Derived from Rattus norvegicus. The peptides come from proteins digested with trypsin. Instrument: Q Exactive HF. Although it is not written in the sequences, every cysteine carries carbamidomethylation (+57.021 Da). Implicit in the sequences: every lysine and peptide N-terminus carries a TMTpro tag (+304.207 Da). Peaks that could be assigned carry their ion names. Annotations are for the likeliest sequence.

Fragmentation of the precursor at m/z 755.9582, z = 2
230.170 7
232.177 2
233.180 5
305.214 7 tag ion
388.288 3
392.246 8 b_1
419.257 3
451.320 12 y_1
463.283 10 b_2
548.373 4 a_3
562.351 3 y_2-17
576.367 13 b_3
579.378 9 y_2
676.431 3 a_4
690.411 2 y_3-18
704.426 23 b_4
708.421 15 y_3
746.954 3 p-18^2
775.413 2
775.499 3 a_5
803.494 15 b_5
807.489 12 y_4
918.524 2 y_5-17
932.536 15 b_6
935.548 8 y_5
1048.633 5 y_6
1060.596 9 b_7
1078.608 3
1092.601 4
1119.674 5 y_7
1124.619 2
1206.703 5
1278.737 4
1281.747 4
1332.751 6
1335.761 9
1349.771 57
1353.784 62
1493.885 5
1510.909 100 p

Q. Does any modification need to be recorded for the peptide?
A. Nope.

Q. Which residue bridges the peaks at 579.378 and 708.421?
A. The two peaks differ by 129.043; this matches glutamate (E), residue mass 129.043.

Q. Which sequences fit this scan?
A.
  SALQVEQK (99%)